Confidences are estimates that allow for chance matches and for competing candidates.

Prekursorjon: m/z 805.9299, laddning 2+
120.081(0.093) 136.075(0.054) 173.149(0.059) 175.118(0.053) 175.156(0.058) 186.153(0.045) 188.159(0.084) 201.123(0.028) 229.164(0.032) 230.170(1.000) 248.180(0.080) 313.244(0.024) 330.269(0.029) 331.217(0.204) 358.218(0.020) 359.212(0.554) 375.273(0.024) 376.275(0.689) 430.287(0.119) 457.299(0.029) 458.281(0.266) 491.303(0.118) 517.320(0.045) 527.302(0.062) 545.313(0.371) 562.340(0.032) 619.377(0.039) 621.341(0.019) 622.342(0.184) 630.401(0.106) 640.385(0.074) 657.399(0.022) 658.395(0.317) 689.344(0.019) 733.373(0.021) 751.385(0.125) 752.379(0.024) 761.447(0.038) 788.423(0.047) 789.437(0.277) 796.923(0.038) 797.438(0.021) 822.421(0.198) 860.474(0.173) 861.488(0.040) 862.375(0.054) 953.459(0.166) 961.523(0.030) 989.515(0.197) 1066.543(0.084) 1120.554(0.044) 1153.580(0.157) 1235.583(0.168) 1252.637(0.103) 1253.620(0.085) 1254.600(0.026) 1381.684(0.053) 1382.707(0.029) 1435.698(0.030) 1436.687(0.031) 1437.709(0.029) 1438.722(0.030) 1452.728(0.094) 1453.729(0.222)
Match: [TMT6plex]-EVSLMAEMDK[TMT6plex]
Certainty: 0.99
Next best: -
Mods: a TMT 6/10/11-plex tag on the N-terminus and a TMT 6/10/11-plex tag on K10 | Elemental formula: C63[13C]8H121N13[15N]2O22S2 | Precursor mass error: -0.5 ppm | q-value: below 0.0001 | Source protein: SPATS2-like protein (SPATS2L, Q9NUQ6) | Residues: 268-277 | Taxon: Homo sapiens | Order not shown by the fragments: none
What each peak is: tag ion 230.170; y1 376.275; b1 359.212; b3 545.313; b4 658.395; b5 789.437; b2 458.281; a1 331.217; y5 822.421; b7 989.515; y3 622.342; b6 860.474; b9 1235.583; y6 953.459; y8 1153.580; y4 751.385; a2 430.287; y2 491.303; a4 630.401; y9 1252.637; y7 1066.543; b4-H2O 640.385; b3-H2O 527.302; a3 517.320; b8 1120.554; p-H2O++ 796.923; a5 761.447; a7 961.523; internal SL 201.123; y4-H2O 733.373

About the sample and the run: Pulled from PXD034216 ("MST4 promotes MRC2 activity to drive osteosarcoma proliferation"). Biological source: Homo sapiens. Sample conditions: strain: SaOS-2; material: osteosarcoma cells; tmt mix: MST4 overexpression and empty vector control, three replicates each. Proteolysis was carried out with trypsin. Acquisition: HCD on Orbitrap Fusion.